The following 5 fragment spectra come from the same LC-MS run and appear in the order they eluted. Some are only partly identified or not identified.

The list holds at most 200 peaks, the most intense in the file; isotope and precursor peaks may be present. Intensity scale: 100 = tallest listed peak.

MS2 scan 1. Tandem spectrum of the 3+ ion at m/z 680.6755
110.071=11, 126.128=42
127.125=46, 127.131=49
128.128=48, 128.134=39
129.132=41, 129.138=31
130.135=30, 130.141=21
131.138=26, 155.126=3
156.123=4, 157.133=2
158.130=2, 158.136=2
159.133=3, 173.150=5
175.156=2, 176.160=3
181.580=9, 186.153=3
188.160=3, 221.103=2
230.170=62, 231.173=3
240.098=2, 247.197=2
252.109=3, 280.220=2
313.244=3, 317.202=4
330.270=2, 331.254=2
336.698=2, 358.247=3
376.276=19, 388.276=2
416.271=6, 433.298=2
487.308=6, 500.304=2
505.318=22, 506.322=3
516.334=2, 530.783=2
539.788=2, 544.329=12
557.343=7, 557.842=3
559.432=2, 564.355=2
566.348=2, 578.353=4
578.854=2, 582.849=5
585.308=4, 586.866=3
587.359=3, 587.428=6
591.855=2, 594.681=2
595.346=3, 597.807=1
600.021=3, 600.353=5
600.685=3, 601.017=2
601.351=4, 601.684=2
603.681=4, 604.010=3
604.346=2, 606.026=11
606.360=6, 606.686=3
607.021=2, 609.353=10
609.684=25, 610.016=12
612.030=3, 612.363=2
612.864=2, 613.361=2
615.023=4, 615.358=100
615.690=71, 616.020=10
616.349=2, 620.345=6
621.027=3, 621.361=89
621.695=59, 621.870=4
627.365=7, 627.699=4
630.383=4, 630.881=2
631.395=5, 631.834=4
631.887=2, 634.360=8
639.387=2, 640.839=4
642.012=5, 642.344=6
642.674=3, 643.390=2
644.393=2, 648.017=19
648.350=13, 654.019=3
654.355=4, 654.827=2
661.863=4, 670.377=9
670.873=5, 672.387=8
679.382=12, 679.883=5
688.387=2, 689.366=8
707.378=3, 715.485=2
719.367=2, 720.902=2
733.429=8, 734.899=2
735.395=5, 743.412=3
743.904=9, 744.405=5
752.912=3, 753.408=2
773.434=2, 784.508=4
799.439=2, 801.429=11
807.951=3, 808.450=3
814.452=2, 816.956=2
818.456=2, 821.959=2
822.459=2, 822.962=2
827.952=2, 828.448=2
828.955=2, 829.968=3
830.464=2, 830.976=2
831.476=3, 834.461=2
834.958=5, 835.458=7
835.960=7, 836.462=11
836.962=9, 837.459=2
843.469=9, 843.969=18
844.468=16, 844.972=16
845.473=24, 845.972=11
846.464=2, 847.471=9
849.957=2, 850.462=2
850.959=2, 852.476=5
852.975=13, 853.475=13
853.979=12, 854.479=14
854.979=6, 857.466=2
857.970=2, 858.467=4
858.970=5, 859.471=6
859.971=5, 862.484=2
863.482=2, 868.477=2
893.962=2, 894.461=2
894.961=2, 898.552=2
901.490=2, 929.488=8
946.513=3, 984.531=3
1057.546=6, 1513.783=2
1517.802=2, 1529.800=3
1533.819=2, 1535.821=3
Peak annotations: 230.170 = whole tag; 127.131 = tag reporter; 128.128 = tag reporter; 127.125 = tag reporter; 126.128 = tag reporter; 129.132 = tag reporter; 128.134 = tag reporter; 129.138 = tag reporter; 130.135 = tag reporter; 131.138 = tag reporter; 845.473 = y(5)-H3PO4; 505.318 = y(2); 130.141 = tag reporter; 648.017 = prec-H3PO4+++; 376.276 = y(1); 648.350 = prec-H3PO4+++ iso1; 689.366 = y(4)-H3PO4; 620.345 = y(3); 487.308 = y(2)-H2O; 587.428 = b(1); 784.508 = b(3)-H3PO4; 578.353 = b(6)-H3PO4++; 231.173 = whole tag iso1; 506.322 = y(2) iso1; 946.513 = y(6)-H3PO4; 358.247 = b(2)++; 559.432 = a(1); 530.783 = y(7)-H3PO4++; 500.304 = b(5)-H3PO4++; 578.854 = b(6)-H3PO4++ iso1; 898.552 = b(4)-H3PO4; 719.367 = b(8)-H3PO4++; 715.485 = b(2)
Putative IDs:
1) (+229.16)-K(+229.16)QS(+79.97)NTRS(+79.97)DEK(+229.16), probability 0.90
2) (+229.16)-K(+229.16)QS(+79.97)NT(+79.97)RSDEK(+229.16), probability 0.10

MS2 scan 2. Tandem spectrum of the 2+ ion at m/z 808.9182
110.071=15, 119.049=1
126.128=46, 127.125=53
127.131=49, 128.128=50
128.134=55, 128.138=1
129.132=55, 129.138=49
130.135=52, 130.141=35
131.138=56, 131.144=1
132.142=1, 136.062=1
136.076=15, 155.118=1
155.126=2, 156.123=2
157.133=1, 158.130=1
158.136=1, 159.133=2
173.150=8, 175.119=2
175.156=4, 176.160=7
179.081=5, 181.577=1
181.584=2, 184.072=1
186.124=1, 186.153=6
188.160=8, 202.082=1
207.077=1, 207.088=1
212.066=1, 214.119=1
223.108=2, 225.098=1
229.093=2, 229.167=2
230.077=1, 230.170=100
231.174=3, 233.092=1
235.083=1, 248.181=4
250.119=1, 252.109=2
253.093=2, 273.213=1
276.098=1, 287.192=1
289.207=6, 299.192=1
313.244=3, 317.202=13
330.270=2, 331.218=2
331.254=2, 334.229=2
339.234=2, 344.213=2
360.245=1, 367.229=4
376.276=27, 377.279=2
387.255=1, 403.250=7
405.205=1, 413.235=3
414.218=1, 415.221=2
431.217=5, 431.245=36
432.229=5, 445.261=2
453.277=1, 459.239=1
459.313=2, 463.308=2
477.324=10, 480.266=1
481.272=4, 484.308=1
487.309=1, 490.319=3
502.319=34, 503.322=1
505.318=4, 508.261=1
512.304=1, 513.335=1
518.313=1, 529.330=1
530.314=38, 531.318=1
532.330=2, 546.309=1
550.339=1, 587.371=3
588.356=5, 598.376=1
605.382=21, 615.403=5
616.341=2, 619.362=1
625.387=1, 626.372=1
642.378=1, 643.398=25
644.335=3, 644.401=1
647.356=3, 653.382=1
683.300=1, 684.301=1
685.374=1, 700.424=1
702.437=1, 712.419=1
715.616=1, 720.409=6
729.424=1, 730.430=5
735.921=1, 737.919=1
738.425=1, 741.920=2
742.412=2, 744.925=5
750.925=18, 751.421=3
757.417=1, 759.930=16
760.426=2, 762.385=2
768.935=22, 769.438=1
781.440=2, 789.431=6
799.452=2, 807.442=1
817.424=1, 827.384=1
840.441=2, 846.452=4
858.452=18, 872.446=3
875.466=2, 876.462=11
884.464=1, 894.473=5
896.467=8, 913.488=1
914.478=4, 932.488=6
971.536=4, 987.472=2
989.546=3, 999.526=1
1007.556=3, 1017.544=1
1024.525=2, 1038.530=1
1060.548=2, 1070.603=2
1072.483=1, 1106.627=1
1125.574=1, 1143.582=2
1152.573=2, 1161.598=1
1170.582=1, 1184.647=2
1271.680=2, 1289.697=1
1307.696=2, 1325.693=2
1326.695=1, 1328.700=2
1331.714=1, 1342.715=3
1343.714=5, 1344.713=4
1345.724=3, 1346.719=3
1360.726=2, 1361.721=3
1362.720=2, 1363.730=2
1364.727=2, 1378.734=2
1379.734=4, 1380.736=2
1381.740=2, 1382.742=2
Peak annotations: 230.170 = whole tag; 131.138 = tag reporter; 129.132 = tag reporter; 128.134 = tag reporter; 127.125 = tag reporter; 130.135 = tag reporter; 128.128 = tag reporter; 127.131 = tag reporter; 129.138 = tag reporter; 126.128 = tag reporter; 530.314 = b(3); 431.245 = b(2); 130.141 = tag reporter; 502.319 = a(3); 376.276 = y(1); 643.398 = b(4); 605.382 = y(3); 759.930 = prec-H3PO4++; 317.202 = b(1); 876.462 = y(6)-H3PO4; 477.324 = y(2); 403.250 = a(2); 789.431 = y(5)-H3PO4; 720.409 = y(4); 289.207 = a(1); 588.356 = y(3)-NH3; 730.430 = b(5); 615.403 = a(4); 914.478 = b(7)-H3PO4; 231.174 = whole tag iso1; 587.371 = y(3)-H2O; 989.546 = y(7)-H3PO4; 413.235 = b(2)-H2O; 799.452 = b(6)-H3PO4; 1143.582 = b(9)-H3PO4; 377.279 = y(1) iso1; 760.426 = prec-H3PO4++ iso1; 459.313 = y(2)-H2O; 625.387 = b(4)-H2O; 186.124 = internal-NV-CO; 531.318 = b(3) iso1; 214.119 = internal-NV; 512.304 = b(3)-H2O; 702.437 = a(5); 131.144 = tag reporter; 132.142 = tag reporter iso1; 503.322 = a(3) iso1; 626.372 = b(4)-NH3; 644.401 = b(4) iso1; 712.419 = b(5)-H2O; 414.218 = b(2)-NH3; 128.138 = tag reporter
Putative IDs:
1) (+229.16)-SNVISS(+79.97)DQTK(+229.16), probability 0.99

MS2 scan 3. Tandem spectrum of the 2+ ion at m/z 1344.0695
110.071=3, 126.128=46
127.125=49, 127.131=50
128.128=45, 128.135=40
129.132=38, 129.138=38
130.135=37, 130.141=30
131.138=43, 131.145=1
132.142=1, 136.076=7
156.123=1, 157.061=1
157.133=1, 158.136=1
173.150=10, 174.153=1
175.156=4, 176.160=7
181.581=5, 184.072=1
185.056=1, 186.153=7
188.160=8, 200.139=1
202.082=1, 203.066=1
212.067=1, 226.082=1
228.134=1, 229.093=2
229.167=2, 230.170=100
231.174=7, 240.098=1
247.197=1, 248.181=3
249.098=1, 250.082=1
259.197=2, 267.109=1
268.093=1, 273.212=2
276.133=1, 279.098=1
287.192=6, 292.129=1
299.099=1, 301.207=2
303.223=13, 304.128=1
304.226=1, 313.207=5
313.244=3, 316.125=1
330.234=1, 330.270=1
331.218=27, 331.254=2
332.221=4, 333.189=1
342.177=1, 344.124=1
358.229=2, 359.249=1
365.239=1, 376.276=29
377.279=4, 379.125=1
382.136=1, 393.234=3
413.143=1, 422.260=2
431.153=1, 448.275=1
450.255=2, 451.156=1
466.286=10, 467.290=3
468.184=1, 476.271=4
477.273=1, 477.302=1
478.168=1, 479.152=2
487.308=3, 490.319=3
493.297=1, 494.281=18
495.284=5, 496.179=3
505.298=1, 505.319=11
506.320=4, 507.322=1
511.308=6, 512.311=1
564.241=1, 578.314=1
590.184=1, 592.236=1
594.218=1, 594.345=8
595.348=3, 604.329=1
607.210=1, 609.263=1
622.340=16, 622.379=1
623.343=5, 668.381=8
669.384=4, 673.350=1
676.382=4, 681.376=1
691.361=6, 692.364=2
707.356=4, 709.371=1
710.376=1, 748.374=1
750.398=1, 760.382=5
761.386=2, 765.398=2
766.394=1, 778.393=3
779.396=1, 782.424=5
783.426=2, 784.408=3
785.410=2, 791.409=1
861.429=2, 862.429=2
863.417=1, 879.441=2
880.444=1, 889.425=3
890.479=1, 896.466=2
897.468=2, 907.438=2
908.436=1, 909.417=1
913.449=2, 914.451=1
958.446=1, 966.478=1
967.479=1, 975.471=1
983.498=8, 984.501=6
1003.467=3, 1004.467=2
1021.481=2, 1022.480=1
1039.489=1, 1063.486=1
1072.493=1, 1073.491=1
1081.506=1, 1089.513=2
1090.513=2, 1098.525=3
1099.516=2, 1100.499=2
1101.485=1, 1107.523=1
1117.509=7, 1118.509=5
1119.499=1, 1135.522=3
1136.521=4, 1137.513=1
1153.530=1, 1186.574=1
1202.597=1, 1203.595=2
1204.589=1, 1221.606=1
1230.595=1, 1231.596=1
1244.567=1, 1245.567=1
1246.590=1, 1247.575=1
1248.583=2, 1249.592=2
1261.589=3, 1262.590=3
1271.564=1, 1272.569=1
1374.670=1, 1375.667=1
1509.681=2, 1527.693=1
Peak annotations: 230.170 = whole tag; 127.131 = tag reporter; 127.125 = tag reporter; 126.128 = tag reporter; 128.128 = tag reporter; 131.138 = tag reporter; 128.135 = tag reporter; 129.138 = tag reporter; 129.132 = tag reporter; 130.135 = tag reporter; 130.141 = tag reporter; 376.276 = y(1); 331.218 = b(1); 494.281 = b(2); 622.340 = b(3); 303.223 = a(1); 505.319 = y(2); 466.286 = a(2); 594.345 = a(3); 668.381 = y(3); 983.498 = y(6); 231.174 = whole tag iso1; 136.076 = imm Y; 691.361 = b(4)-H2O; 984.501 = y(6) iso1; 495.284 = b(2) iso1; 782.424 = y(4); 623.343 = b(3) iso1; 377.279 = y(1) iso1; 506.320 = y(2) iso1; 476.271 = b(2)-H2O; 332.221 = b(1) iso1; 1136.521 = b(8)-H3PO4 iso1; 669.384 = y(3) iso1; 595.348 = a(3) iso1; 467.290 = a(2) iso1; 1135.522 = b(8)-H3PO4; 487.308 = y(2)-H2O; 778.393 = b(5)-H3PO4; 1098.525 = y(7); 229.093 = internal-NN; 907.438 = b(6)-H3PO4; 783.426 = y(4) iso1; 692.364 = b(4)-H2O iso1; 896.466 = y(5); 879.441 = y(5)-NH3; 897.468 = y(5) iso1; 1021.481 = b(7)-H3PO4; 765.398 = y(4)-NH3; 880.444 = y(5)-NH3 iso1; 709.371 = b(4); 132.142 = tag reporter iso1; 1081.506 = y(7)-NH3; 131.145 = tag reporter; 184.072 = internal-SN-H2O; 202.082 = internal-SN; 966.478 = y(6)-NH3; 200.139 = internal-NI-CO; 304.226 = a(1) iso1; 477.273 = b(2)-H2O iso1; 604.329 = b(3)-H2O; 342.177 = internal-NNI; 908.436 = b(6)-H3PO4 iso1; 681.376 = a(4); 228.134 = internal-NI; 359.249 = y(1)-NH3; 292.129 = internal-YQ; 779.396 = b(5)-H3PO4 iso1; 1022.480 = b(7)-H3PO4 iso1; 203.066 = internal-DS; 710.376 = b(4) iso1; 185.056 = internal-DS-H2O; 967.479 = y(6)-NH3 iso1; 507.322 = y(2) iso2; 316.125 = internal-SNN; 431.153 = internal-DSNN
Putative IDs:
1) (+229.16)-TYQSS(+79.97)ENNIY(+79.97)DSNNYEK(+229.16), probability 0.85
2) (+229.16)-TYQS(+79.97)SENNIY(+79.97)DSNNYEK(+229.16), probability 0.10

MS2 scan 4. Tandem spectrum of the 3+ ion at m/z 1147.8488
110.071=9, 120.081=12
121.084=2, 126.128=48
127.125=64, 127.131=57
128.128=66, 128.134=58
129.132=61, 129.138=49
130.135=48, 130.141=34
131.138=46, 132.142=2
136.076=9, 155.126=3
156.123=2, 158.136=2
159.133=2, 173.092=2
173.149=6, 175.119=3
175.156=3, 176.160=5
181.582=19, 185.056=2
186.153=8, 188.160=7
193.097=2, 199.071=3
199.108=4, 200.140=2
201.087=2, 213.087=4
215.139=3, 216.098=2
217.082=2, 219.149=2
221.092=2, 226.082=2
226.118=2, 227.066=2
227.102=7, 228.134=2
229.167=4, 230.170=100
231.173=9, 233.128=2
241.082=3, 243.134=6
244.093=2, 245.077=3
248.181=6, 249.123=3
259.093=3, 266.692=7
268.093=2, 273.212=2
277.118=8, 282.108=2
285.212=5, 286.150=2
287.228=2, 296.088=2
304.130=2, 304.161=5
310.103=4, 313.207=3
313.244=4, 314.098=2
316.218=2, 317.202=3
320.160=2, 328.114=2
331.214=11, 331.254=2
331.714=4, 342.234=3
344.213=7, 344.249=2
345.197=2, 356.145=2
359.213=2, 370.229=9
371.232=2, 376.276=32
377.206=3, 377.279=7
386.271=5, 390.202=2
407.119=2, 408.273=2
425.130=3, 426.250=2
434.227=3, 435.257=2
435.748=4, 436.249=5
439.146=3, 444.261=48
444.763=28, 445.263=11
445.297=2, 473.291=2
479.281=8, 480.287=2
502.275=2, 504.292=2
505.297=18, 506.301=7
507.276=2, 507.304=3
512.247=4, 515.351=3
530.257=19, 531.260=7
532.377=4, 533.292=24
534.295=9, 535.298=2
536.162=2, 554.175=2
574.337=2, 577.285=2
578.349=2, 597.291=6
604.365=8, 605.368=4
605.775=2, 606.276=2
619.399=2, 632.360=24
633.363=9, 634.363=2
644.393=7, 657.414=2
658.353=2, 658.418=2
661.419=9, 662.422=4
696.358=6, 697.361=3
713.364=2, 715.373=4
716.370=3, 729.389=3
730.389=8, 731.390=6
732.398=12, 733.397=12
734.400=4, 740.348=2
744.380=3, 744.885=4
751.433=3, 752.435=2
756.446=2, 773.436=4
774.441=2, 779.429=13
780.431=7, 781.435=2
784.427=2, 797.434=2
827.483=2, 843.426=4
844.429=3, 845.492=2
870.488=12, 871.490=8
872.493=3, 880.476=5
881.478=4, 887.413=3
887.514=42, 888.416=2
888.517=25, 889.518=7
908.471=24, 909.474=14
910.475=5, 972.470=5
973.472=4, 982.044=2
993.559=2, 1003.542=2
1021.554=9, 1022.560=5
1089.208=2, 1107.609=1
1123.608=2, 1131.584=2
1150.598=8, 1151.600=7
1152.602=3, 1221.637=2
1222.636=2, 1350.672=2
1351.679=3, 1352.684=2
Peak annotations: 230.170 = whole tag; 128.128 = tag reporter; 127.125 = tag reporter; 129.132 = tag reporter; 128.134 = tag reporter; 127.131 = tag reporter; 129.138 = tag reporter; 130.135 = tag reporter; 126.128 = tag reporter; 444.261 = y(5)++; 131.138 = tag reporter; 887.514 = y(5); 130.141 = tag reporter; 376.276 = y(1); 444.763 = y(5)++ iso1; 888.517 = y(5) iso1; 908.471 = b(6)-CH4SO; 533.292 = b(3)-CH4SO; 632.360 = b(4)-CH4SO; 909.474 = b(6)-CH4SO iso1; 779.429 = b(5)-CH4SO; 870.488 = y(5)-NH3; 120.081 = imm F; 445.263 = y(5)++ iso2; 331.214 = y(3)++; 534.295 = b(3)-CH4SO iso1; 633.363 = b(4)-CH4SO iso1; 1021.554 = b(7)-CH4SO; 136.076 = imm Y; 370.229 = b(2)-CH4SO; 231.173 = whole tag iso1; 661.419 = y(3); 871.490 = y(5)-NH3 iso1; 1150.598 = b(8)-CH4SO; 1151.600 = b(8)-CH4SO iso1; 780.431 = b(5)-CH4SO iso1; 377.279 = y(1) iso1; 889.518 = y(5) iso2; 644.393 = y(3)-NH3; 266.692 = y(2)++; 696.358 = b(4); 597.291 = b(3); 1022.560 = b(7)-CH4SO iso1; 972.470 = b(6); 910.475 = b(6)-CH4SO iso2; 973.472 = b(6) iso1; 843.426 = b(5); 331.714 = y(3)++ iso1; 435.748 = y(5)-NH3++; 532.377 = y(2); 662.422 = y(3) iso1; 512.247 = internal-PEER; 744.885 = y(10)++ iso1; 773.436 = y(4)-NH3; 1152.602 = b(8)-CH4SO iso2; 434.227 = b(2); 697.361 = b(4) iso1; 515.351 = y(2)-NH3; 844.429 = b(5) iso1; 377.206 = b(1); 872.493 = y(5)-NH3 iso2; 744.380 = y(10)++; 1351.679 = b(10)-CH4SO iso1; 1222.636 = b(9)-CH4SO iso1; 320.160 = internal-GYV; 1350.672 = b(10)-CH4SO; 356.145 = internal-PEE; 390.202 = internal-FEL; 132.142 = tag reporter iso1; 774.441 = y(4)-NH3 iso1; 781.435 = b(5)-CH4SO iso2; 1221.637 = b(9)-CH4SO; 1131.584 = y(7); 1352.684 = b(10)-CH4SO iso2; 634.363 = b(4)-CH4SO iso2; 371.232 = b(2)-CH4SO iso1; 121.084 = imm F iso1; 535.298 = b(3)-CH4SO iso2; 435.257 = y(5)-H2O++
Putative IDs:
1) (+229.16)-M(+15.99)GYVFELEAEES(+79.97)EDENLEDPEERK(+229.16), probability 0.90

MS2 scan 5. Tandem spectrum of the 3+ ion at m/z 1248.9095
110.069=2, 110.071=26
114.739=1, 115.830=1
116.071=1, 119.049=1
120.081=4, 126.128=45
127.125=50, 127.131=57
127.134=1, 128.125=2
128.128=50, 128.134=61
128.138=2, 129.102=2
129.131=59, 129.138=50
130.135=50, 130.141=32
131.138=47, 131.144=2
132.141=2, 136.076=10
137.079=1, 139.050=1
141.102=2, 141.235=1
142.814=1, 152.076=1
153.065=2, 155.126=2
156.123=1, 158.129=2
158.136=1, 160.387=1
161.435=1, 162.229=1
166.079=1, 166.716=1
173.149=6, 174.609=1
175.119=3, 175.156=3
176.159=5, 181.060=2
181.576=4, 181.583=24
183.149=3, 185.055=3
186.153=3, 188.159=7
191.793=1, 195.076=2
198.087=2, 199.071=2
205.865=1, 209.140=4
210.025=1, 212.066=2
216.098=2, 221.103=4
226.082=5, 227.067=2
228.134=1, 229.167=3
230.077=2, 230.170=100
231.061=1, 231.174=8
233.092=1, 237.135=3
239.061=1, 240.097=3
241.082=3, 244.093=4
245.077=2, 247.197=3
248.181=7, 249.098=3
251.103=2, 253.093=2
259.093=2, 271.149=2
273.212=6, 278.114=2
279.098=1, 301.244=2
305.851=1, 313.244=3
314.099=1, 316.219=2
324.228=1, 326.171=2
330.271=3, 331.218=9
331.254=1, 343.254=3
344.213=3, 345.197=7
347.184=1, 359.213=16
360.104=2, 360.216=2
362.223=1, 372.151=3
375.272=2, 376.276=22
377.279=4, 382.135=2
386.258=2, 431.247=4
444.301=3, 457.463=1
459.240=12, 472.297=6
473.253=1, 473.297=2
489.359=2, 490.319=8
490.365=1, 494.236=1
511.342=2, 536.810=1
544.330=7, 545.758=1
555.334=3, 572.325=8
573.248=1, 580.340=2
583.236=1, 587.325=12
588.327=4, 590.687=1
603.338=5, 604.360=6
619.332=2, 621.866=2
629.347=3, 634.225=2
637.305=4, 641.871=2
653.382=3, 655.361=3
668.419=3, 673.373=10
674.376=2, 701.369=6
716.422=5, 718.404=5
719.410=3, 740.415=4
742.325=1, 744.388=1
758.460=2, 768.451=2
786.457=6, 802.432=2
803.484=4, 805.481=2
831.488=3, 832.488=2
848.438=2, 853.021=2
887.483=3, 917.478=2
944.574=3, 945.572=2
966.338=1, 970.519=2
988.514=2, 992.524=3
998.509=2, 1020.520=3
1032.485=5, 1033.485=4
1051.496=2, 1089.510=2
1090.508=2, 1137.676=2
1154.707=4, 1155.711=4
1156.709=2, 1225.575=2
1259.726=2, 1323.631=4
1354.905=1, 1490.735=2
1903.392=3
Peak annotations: 230.170 = whole tag; 128.134 = tag reporter; 129.131 = tag reporter; 127.131 = tag reporter; 127.125 = tag reporter; 129.138 = tag reporter; 128.128 = tag reporter; 130.135 = tag reporter; 131.138 = tag reporter; 126.128 = tag reporter; 130.141 = tag reporter; 110.071 = imm H; 376.276 = y(1); 359.213 = b(1); 587.325 = b(3); 136.076 = imm Y; 673.373 = a(4); 331.218 = a(1); 490.319 = y(2); 231.174 = whole tag iso1; 701.369 = b(4); 472.297 = b(2); 604.360 = y(3); 1032.485 = b(7)-H3PO4; 718.404 = y(4); 120.081 = imm F; 377.279 = y(1) iso1; 588.327 = b(3) iso1; 1033.485 = b(7)-H3PO4 iso1; 1154.707 = y(8); 1155.711 = y(8) iso1; 831.488 = y(5); 944.574 = y(6); 444.301 = a(2); 719.410 = y(4) iso1; 372.151 = internal-NEQ; 674.376 = a(4) iso1; 848.438 = b(5); 360.216 = b(1) iso1; 131.144 = tag reporter; 1156.709 = y(8) iso2; 473.297 = b(2) iso1; 832.488 = y(5) iso1; 1137.676 = y(8)-NH3; 128.125 = tag reporter; 132.141 = tag reporter iso1; 1090.508 = b(8)-H3PO4 iso1; 326.171 = internal-DPI; 128.138 = tag reporter; 945.572 = y(6) iso1; 1089.510 = b(8)-H3PO4; 324.228 = internal-PIL; 494.236 = internal-EQHV; 137.079 = imm Y iso1; 127.134 = tag reporter
Putative IDs:
1) (+229.16)-ELDNFS(+79.97)DGYNEQNEQHVM(+15.99)DPILLNNNK(+229.16), probability 0.65
2) (+229.16)-ELDNFSDGY(+79.97)NEQNEQHVM(+15.99)DPILLNNNK(+229.16), probability 0.35

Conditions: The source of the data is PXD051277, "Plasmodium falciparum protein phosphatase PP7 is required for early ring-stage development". Sampled organism(s): Plasmodium falciparum 3D7. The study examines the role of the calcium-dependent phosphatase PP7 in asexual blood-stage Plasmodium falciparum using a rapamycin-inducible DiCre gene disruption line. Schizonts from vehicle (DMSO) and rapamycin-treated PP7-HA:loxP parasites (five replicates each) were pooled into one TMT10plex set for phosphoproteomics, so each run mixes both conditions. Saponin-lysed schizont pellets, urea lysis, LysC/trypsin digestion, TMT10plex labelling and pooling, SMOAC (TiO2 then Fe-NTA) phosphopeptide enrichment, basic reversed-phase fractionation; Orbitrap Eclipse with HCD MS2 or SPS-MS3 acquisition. Conditions of this sample: strain: 3D7 DiCre PP7-HA:loxP; material: schizonts (saponin-lysed parasite pellet); medium: RPMI 1640 with Albumax II in human erythrocytes; extract: SMOAC phosphopeptide enrichment, basic reversed-phase fractionation; tmt channels: vehicle (DMSO) vs rapamycin-induced PP7 disruption, 5 each; fraction: fraction 4. The protein sample was treated with trypsin for digestion. MS instrument: Orbitrap Eclipse | fragmentation: HCD.